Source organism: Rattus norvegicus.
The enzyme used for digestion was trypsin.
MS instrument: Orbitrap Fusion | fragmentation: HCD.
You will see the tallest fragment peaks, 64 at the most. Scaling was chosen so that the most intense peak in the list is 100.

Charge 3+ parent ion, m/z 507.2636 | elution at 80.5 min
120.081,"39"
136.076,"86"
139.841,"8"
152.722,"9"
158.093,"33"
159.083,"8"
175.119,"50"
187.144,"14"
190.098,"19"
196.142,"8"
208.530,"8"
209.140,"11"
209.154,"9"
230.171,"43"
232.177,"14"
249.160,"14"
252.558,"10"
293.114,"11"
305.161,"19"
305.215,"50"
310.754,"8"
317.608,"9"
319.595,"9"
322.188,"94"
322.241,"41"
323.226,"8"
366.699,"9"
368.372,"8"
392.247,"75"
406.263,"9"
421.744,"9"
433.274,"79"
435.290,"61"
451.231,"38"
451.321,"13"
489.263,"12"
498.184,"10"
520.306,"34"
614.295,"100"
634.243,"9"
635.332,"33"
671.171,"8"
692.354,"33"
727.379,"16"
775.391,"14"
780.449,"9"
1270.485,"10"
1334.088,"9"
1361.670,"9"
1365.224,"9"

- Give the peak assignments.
  175.119 (y1), 322.188 (y2), 451.231 (y3), 614.295 (y4), 727.379 (y5), 433.274 (b1), 520.306 (b2), 635.332 (b3), 692.354 (b4), 158.093 (y1-NH3), 305.161 (y2-NH3), 775.391 (b5-H2O), 293.114 (internal YE), 120.081 (immonium F), 136.076 (immonium Y), 305.215 (whole tag)

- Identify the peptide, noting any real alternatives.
  (+304.21)-QSDGTLYEFR, firm, 99%